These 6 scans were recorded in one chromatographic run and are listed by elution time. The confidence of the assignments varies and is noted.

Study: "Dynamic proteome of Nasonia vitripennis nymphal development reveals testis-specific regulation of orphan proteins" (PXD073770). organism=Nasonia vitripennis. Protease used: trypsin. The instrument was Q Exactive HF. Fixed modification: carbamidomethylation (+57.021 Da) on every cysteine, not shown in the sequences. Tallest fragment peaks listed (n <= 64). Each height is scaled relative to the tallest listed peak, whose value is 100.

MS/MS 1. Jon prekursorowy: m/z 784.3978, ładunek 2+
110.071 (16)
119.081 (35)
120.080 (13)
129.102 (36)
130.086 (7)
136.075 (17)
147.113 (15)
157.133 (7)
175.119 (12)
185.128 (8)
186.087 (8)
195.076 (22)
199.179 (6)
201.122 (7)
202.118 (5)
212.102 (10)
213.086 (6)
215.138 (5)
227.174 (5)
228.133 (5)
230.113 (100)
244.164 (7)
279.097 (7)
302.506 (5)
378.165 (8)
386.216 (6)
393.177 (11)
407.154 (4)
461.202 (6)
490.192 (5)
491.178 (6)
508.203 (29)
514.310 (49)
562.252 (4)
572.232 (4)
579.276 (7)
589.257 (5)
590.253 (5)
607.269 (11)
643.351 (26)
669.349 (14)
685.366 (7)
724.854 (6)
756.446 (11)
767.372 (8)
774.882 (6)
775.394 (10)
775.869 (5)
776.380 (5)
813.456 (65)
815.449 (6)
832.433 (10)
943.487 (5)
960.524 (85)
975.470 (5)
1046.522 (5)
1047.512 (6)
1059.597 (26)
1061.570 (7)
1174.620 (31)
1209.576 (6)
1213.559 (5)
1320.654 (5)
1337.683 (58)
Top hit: TQYDVFGLEPNRK picked at isotope +1
Est. probability: 0.99
Mods: none
Calculated monoisotopic mass: 1565.7838 Da
Bonds covered: 8 of 12
Explained peaks:
110.071 (16) (n/a)
119.081 (35) (n/a)
120.080 (13) (immonium F)
129.102 (36) (y(1)-H2O+)
130.086 (7) (y(1)-NH3+)
136.075 (17) (immonium Y)
147.113 (15) (y(1)+)
157.133 (7) (n/a)
175.119 (12) (n/a)
185.128 (8) (n/a)
186.087 (8) (n/a)
195.076 (22) (n/a)
199.179 (6) (n/a)
201.122 (7) (n/a)
202.118 (5) (a(2)+)
212.102 (10) (b(2)-H2O+)
213.086 (6) (b(2)-NH3+)
215.138 (5) (n/a)
227.174 (5) (n/a)
228.133 (5) (n/a)
230.113 (100) (b(2)+)
244.164 (7) (n/a)
279.097 (7) (int(YD))
302.506 (5) (n/a)
378.165 (8) (int(YDV))
386.216 (6) (n/a)
393.177 (11) (b(3)+)
407.154 (4) (int(QYD))
461.202 (6) (n/a)
490.192 (5) (b(4)-H2O+)
491.178 (6) (b(4)-NH3+)
508.203 (29) (b(4)+)
514.310 (49) (y(4)+)
562.252 (4) (n/a)
572.232 (4) (n/a)
579.276 (7) (a(5)+)
589.257 (5) (b(5)-H2O+)
590.253 (5) (n/a)
607.269 (11) (b(5)+)
643.351 (26) (y(5)+)
669.349 (14) (y(11)++)
685.366 (7) (n/a)
724.854 (6) (y(12)-NH3++)
756.446 (11) (n/a)
767.372 (8) (n/a)
774.882 (6) (n/a)
775.394 (10) (n/a)
775.869 (5) (n/a)
776.380 (5) (n/a)
813.456 (65) (y(7)+)
815.449 (6) (n/a)
832.433 (10) (n/a)
943.487 (5) (n/a)
960.524 (85) (y(8)+)
975.470 (5) (n/a)
1046.522 (5) (n/a)
1047.512 (6) (n/a)
1059.597 (26) (y(9)+)
1061.570 (7) (n/a)
1174.620 (31) (y(10)+)
1209.576 (6) (n/a)
1213.559 (5) (n/a)
1320.654 (5) (y(11)-NH3+)
1337.683 (58) (y(11)+)

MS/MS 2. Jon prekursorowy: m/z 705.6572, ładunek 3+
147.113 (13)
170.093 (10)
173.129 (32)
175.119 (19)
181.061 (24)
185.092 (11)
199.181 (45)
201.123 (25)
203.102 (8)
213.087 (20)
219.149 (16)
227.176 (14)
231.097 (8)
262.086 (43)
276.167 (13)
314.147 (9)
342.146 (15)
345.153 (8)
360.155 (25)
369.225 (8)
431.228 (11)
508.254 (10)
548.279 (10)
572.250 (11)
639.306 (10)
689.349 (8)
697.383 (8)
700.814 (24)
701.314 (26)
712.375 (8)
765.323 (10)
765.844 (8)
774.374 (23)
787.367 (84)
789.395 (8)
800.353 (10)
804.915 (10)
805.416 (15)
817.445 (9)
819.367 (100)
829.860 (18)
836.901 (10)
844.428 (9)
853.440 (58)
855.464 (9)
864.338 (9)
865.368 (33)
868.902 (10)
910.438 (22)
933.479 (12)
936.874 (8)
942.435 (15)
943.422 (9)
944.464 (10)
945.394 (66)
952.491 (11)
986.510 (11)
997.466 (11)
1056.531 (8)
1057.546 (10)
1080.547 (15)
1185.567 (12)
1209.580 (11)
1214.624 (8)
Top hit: ETFVPLREYDYEYM[Oxidation]RS picked at isotope +1
Est. probability: 0.85
Mods: oxidation on M14
Calculated monoisotopic mass: 2112.9463 Da
Bonds covered: 4 of 15
Organism: Nasonia vitripennis
Explained peaks:
147.113 (13) (n/a)
170.093 (10) (n/a)
173.129 (32) (n/a)
175.119 (19) (n/a)
181.061 (24) (n/a)
185.092 (11) (n/a)
199.181 (45) (n/a)
201.123 (25) (n/a)
203.102 (8) (a(2)+)
213.087 (20) (b(2)-H2O+)
219.149 (16) (n/a)
227.176 (14) (n/a)
231.097 (8) (b(2)+)
262.086 (43) (n/a)
276.167 (13) (n/a)
314.147 (9) (n/a)
342.146 (15) (y(5)-H2O++)
345.153 (8) (n/a)
360.155 (25) (b(3)-H2O+)
369.225 (8) (n/a)
431.228 (11) (n/a)
508.254 (10) (y(4)-CH4SO+)
548.279 (10) (n/a)
572.250 (11) (y(4)+)
639.306 (10) (n/a)
689.349 (8) (n/a)
697.383 (8) (n/a)
700.814 (24) (n/a)
701.314 (26) (n/a)
712.375 (8) (n/a)
765.323 (10) (n/a)
765.844 (8) (n/a)
774.374 (23) (n/a)
787.367 (84) (y(12)-CH4SO++)
789.395 (8) (n/a)
800.353 (10) (y(6)-CH4SO+)
804.915 (10) (n/a)
805.416 (15) (n/a)
817.445 (9) (n/a)
819.367 (100) (y(12)++)
829.860 (18) (n/a)
836.901 (10) (y(13)-CH4SO++)
844.428 (9) (n/a)
853.440 (58) (n/a)
855.464 (9) (n/a)
864.338 (9) (n/a)
865.368 (33) (n/a)
868.902 (10) (y(13)++)
910.438 (22) (y(14)-CH4SO++)
933.479 (12) (n/a)
936.874 (8) (n/a)
942.435 (15) (y(14)++)
943.422 (9) (n/a)
944.464 (10) (n/a)
945.394 (66) (n/a)
952.491 (11) (n/a)
986.510 (11) (n/a)
997.466 (11) (n/a)
1056.531 (8) (n/a)
1057.546 (10) (n/a)
1080.547 (15) (n/a)
1185.567 (12) (n/a)
1209.580 (11) (n/a)
1214.624 (8) (n/a)

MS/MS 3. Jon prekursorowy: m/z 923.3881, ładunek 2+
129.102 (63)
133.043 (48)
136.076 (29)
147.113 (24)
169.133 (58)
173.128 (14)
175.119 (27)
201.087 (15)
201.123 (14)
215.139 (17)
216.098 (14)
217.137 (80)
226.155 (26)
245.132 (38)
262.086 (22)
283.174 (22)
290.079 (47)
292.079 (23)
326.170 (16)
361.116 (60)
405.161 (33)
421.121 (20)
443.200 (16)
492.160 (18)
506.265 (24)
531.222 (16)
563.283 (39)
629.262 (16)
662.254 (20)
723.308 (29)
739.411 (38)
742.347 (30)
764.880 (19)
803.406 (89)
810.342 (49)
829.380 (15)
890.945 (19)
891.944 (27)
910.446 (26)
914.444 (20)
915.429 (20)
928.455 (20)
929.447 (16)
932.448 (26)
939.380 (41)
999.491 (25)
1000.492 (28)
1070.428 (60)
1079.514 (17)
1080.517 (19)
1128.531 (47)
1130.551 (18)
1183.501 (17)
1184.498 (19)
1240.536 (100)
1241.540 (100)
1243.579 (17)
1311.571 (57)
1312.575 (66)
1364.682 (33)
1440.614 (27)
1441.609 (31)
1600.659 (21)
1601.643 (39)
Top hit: IMCEAGLMESCGPKDF picked at isotope +1
Est. probability: 0.99
Mods: only the fixed ones
Calculated monoisotopic mass: 1843.7613 Da
Bonds covered: 11 of 15
Organism: Nasonia vitripennis
Explained peaks:
129.102 (63) (n/a)
133.043 (48) (immonium C(cam))
136.076 (29) (n/a)
147.113 (24) (n/a)
169.133 (58) (n/a)
173.128 (14) (n/a)
175.119 (27) (n/a)
201.087 (15) (n/a)
201.123 (14) (n/a)
215.139 (17) (n/a)
216.098 (14) (n/a)
217.137 (80) (a(2)+)
226.155 (26) (n/a)
245.132 (38) (b(2)+)
262.086 (22) (n/a)
283.174 (22) (int(GPK))
290.079 (47) (n/a)
292.079 (23) (n/a)
326.170 (16) (n/a)
361.116 (60) (int(CEA))
405.161 (33) (b(3)+)
421.121 (20) (int(MCE))
443.200 (16) (n/a)
492.160 (18) (int(MCEA))
506.265 (24) (y(4)+)
531.222 (16) (n/a)
563.283 (39) (y(5)+)
629.262 (16) (n/a)
662.254 (20) (b(6)+)
723.308 (29) (y(6)+)
739.411 (38) (n/a)
742.347 (30) (n/a)
764.880 (19) (n/a)
803.406 (89) (n/a)
810.342 (49) (y(7)+)
829.380 (15) (n/a)
890.945 (19) (n/a)
891.944 (27) (n/a)
910.446 (26) (n/a)
914.444 (20) (n/a)
915.429 (20) (n/a)
928.455 (20) (n/a)
929.447 (16) (n/a)
932.448 (26) (n/a)
939.380 (41) (y(8)+)
999.491 (25) (n/a)
1000.492 (28) (n/a)
1070.428 (60) (y(9)+)
1079.514 (17) (n/a)
1080.517 (19) (n/a)
1128.531 (47) (n/a)
1130.551 (18) (n/a)
1183.501 (17) (y(10)+)
1184.498 (19) (y(10)+ isotope)
1240.536 (100) (y(11)+)
1241.540 (100) (y(11)+ isotope)
1243.579 (17) (n/a)
1311.571 (57) (y(12)+)
1312.575 (66) (y(12)+ isotope)
1364.682 (33) (n/a)
1440.614 (27) (y(13)+)
1441.609 (31) (y(13)+ isotope)
1600.659 (21) (y(14)+)
1601.643 (39) (n/a)

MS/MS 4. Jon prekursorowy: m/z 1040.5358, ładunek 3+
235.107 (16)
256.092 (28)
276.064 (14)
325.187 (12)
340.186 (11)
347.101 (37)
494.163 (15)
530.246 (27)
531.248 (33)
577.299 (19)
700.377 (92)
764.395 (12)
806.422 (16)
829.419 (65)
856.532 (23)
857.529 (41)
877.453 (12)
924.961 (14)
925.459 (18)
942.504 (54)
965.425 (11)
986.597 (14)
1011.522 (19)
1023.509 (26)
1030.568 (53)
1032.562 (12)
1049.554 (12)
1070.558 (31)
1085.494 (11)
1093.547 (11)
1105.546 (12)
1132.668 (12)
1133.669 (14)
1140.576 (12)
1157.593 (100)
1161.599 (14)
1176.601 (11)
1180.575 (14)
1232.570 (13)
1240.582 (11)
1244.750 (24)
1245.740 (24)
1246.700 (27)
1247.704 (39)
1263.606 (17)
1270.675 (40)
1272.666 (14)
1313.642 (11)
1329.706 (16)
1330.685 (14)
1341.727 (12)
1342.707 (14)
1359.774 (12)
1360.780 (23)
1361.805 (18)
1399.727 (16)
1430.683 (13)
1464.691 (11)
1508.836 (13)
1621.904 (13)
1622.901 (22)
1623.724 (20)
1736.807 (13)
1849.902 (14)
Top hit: SFSPELIVHPVLDDNNALSQIEPWLER picked at isotope +1
Est. probability: 0.55
Competing matches: SFSPELIVHPVLDDN[Deamidated]NALSQIEPWLER [0.25]; SFSPELIVHPVLDDNN[Deamidated]ALSQIEPWLER [0.10]
Organism: Nasonia vitripennis
Explained peaks for the leading candidate:
235.107 (16) (b(2)+)
256.092 (28) (n/a)
276.064 (14) (n/a)
325.187 (12) (n/a)
340.186 (11) (int(PEL))
347.101 (37) (n/a)
494.163 (15) (n/a)
530.246 (27) (n/a)
531.248 (33) (n/a)
577.299 (19) (n/a)
700.377 (92) (y(5)+)
764.395 (12) (n/a)
806.422 (16) (n/a)
829.419 (65) (y(6)+)
856.532 (23) (n/a)
857.529 (41) (n/a)
877.453 (12) (n/a)
924.961 (14) (b(17)++)
925.459 (18) (b(17)++ isotope)
942.504 (54) (y(7)+)
965.425 (11) (n/a)
986.597 (14) (n/a)
1011.522 (19) (n/a)
1023.509 (26) (n/a)
1030.568 (53) (n/a)
1032.562 (12) (n/a)
1049.554 (12) (n/a)
1070.558 (31) (y(8)+)
1085.494 (11) (n/a)
1093.547 (11) (n/a)
1105.546 (12) (n/a)
1132.668 (12) (n/a)
1133.669 (14) (n/a)
1140.576 (12) (y(9)-NH3+)
1157.593 (100) (y(9)+)
1161.599 (14) (n/a)
1176.601 (11) (n/a)
1180.575 (14) (n/a)
1232.570 (13) (n/a)
1240.582 (11) (n/a)
1244.750 (24) (n/a)
1245.740 (24) (n/a)
1246.700 (27) (n/a)
1247.704 (39) (n/a)
1263.606 (17) (n/a)
1270.675 (40) (y(10)+)
1272.666 (14) (n/a)
1313.642 (11) (n/a)
1329.706 (16) (n/a)
1330.685 (14) (n/a)
1341.727 (12) (y(11)+)
1342.707 (14) (n/a)
1359.774 (12) (n/a)
1360.780 (23) (n/a)
1361.805 (18) (n/a)
1399.727 (16) (n/a)
1430.683 (13) (n/a)
1464.691 (11) (n/a)
1508.836 (13) (n/a)
1621.904 (13) (n/a)
1622.901 (22) (n/a)
1623.724 (20) (n/a)
1736.807 (13) (n/a)
1849.902 (14) (n/a)

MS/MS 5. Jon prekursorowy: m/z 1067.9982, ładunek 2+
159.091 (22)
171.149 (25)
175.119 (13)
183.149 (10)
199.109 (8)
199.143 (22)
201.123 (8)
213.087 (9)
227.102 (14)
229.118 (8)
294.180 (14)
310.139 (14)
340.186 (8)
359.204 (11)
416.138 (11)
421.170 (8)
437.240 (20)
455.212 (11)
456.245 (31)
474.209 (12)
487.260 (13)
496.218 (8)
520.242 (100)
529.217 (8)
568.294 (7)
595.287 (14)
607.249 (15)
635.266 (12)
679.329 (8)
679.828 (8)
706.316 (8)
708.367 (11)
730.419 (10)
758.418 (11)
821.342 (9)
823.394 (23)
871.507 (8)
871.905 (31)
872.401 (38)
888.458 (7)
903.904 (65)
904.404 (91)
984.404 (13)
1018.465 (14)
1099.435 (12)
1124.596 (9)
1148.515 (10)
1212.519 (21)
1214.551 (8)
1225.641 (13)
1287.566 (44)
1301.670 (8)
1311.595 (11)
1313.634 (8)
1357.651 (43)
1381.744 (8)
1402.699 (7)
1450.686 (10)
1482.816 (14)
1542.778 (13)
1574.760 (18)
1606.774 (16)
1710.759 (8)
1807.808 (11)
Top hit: VVEPPDWVLDYWDPM[Oxidation]EK picked at isotope +1
Est. probability: 0.98
Mods: oxidation on M15
Calculated monoisotopic mass: 2132.9765 Da
Bonds covered: 9 of 16
Organism: Nasonia vitripennis
Explained peaks:
159.091 (22) (immonium W)
171.149 (25) (a(2)+)
175.119 (13) (n/a)
183.149 (10) (n/a)
199.109 (8) (n/a)
199.143 (22) (b(2)+)
201.123 (8) (n/a)
213.087 (9) (n/a)
227.102 (14) (n/a)
229.118 (8) (n/a)
294.180 (14) (n/a)
310.139 (14) (int(PPD))
340.186 (8) (n/a)
359.204 (11) (n/a)
416.138 (11) (n/a)
421.170 (8) (n/a)
437.240 (20) (n/a)
455.212 (11) (n/a)
456.245 (31) (y(4)-CH4SO+)
474.209 (12) (n/a)
487.260 (13) (n/a)
496.218 (8) (int(PPDW))
520.242 (100) (y(4)+)
529.217 (8) (n/a)
568.294 (7) (n/a)
595.287 (14) (int(PPDWV))
607.249 (15) (n/a)
635.266 (12) (y(5)+)
679.329 (8) (n/a)
679.828 (8) (n/a)
706.316 (8) (n/a)
708.367 (11) (int(PPDWVL))
730.419 (10) (n/a)
758.418 (11) (n/a)
821.342 (9) (y(6)+)
823.394 (23) (b(7)+)
871.507 (8) (n/a)
871.905 (31) (y(14)-CH4SO++)
872.401 (38) (y(14)-CH4SO++ isotope)
888.458 (7) (n/a)
903.904 (65) (y(14)++)
904.404 (91) (y(14)++ isotope)
984.404 (13) (y(7)+)
1018.465 (14) (n/a)
1099.435 (12) (y(8)+)
1124.596 (9) (n/a)
1148.515 (10) (y(9)-CH4SO+)
1212.519 (21) (y(9)+)
1214.551 (8) (n/a)
1225.641 (13) (n/a)
1287.566 (44) (n/a)
1301.670 (8) (n/a)
1311.595 (11) (y(10)+)
1313.634 (8) (b(11)+)
1357.651 (43) (n/a)
1381.744 (8) (n/a)
1402.699 (7) (n/a)
1450.686 (10) (n/a)
1482.816 (14) (n/a)
1542.778 (13) (n/a)
1574.760 (18) (n/a)
1606.774 (16) (n/a)
1710.759 (8) (n/a)
1807.808 (11) (n/a)

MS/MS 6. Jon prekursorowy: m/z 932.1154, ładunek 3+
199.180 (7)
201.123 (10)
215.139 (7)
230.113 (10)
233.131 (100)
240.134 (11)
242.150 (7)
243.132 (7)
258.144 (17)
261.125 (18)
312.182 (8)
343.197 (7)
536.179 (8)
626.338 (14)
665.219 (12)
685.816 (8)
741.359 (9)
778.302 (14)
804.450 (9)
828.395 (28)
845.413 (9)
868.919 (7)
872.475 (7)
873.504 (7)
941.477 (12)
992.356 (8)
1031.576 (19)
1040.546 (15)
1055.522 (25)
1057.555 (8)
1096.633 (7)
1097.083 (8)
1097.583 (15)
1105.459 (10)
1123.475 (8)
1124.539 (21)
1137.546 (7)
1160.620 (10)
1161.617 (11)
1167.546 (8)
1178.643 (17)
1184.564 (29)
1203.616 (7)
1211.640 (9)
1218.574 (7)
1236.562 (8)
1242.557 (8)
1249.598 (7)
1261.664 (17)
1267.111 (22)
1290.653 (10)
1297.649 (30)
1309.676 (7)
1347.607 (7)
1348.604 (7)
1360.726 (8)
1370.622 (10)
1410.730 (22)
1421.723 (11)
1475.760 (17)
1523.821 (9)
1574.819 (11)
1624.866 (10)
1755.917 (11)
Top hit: M[Oxidation]IPYCDEIMTLLLENLSDNTVHR picked at isotope +1
Est. probability: 0.99
Mods: oxidation on M1
Calculated monoisotopic mass: 2792.3183 Da
Bonds covered: 14 of 22
Explained peaks:
199.180 (7) (n/a)
201.123 (10) (int(LS))
215.139 (7) (int(TL))
230.113 (10) (n/a)
233.131 (100) (a(2)+)
240.134 (11) (n/a)
242.150 (7) (n/a)
243.132 (7) (int(EI))
258.144 (17) (n/a)
261.125 (18) (b(2)+)
312.182 (8) (y(2)+)
343.197 (7) (n/a)
536.179 (8) (int(PYCD))
626.338 (14) (y(5)+)
665.219 (12) (int(PYCDE))
685.816 (8) (n/a)
741.359 (9) (y(6)+)
778.302 (14) (b(6)-H2O+)
804.450 (9) (n/a)
828.395 (28) (y(7)+)
845.413 (9) (n/a)
868.919 (7) (n/a)
872.475 (7) (n/a)
873.504 (7) (n/a)
941.477 (12) (y(8)+)
992.356 (8) (n/a)
1031.576 (19) (n/a)
1040.546 (15) (n/a)
1055.522 (25) (y(9)+)
1057.555 (8) (n/a)
1096.633 (7) (n/a)
1097.083 (8) (n/a)
1097.583 (15) (n/a)
1105.459 (10) (n/a)
1123.475 (8) (n/a)
1124.539 (21) (n/a)
1137.546 (7) (n/a)
1160.620 (10) (n/a)
1161.617 (11) (n/a)
1167.546 (8) (y(10)-NH3+)
1178.643 (17) (n/a)
1184.564 (29) (y(10)+)
1203.616 (7) (n/a)
1211.640 (9) (n/a)
1218.574 (7) (y(20)++)
1236.562 (8) (n/a)
1242.557 (8) (n/a)
1249.598 (7) (n/a)
1261.664 (17) (n/a)
1267.111 (22) (y(21)++)
1290.653 (10) (n/a)
1297.649 (30) (y(11)+)
1309.676 (7) (n/a)
1347.607 (7) (n/a)
1348.604 (7) (n/a)
1360.726 (8) (n/a)
1370.622 (10) (n/a)
1410.730 (22) (y(12)+)
1421.723 (11) (n/a)
1475.760 (17) (n/a)
1523.821 (9) (y(13)+)
1574.819 (11) (n/a)
1624.866 (10) (y(14)+)
1755.917 (11) (y(15)+)